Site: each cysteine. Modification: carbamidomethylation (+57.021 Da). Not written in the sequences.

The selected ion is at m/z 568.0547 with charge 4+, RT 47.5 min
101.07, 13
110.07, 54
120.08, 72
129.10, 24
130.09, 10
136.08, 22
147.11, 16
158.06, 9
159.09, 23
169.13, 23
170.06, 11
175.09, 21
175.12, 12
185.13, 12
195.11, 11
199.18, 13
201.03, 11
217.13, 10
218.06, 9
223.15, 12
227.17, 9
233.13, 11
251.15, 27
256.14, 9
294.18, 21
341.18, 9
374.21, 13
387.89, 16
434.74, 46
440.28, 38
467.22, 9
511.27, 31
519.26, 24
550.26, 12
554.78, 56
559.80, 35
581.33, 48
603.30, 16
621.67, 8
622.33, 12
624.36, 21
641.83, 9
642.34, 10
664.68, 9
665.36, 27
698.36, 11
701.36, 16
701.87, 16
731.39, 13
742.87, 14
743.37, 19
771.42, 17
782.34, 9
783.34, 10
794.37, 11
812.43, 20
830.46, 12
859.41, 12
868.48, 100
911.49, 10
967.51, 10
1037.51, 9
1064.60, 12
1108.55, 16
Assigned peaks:
- 868.48: y7
- 120.08: immonium F
- 554.78: b9++
- 110.07: immonium H
- 581.33: y10++
- 434.74: y7++
- 511.27: y4
- 251.15: int. LH
- 519.26: b8++
- 159.09: immonium W
- 294.18: int. PPV
- 624.36: y5
- 771.42: y6
- 1108.55: b9
- 701.87: b12++ isotope
- 603.30: b10++
- 701.36: b12++
- 387.89: y10+++
- 374.21: y3
- 101.07: immonium Q
- 223.15: int. LH-CO
- 1064.60: y9
- 175.12: y1
- 195.11: int. PP
- 1037.51: b8
- 256.14: y4++
Match: WKRPPENEAPPVPFLHAQR
Probability: 0.99
Calculated monoisotopic mass: 2268.1916 Da
Error: -0.8 ppm
Protein: GPI-anchor transamidase component PIGT (PIGT, Q969N2)
Protein positions: 338-356
Taxon: Homo sapiens
Observed mass: 2268.190 Da
Residues the ladder does not order: W1-E8, P11-V12, A17-Q18

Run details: The sample was taken from Homo sapiens. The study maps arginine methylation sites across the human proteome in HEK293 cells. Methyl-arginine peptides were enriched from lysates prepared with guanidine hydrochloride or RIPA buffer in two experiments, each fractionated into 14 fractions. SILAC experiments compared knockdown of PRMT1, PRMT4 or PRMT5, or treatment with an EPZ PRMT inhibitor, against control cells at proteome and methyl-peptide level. enzyme=trypsin. The technique used to fragment the peptides was HCD.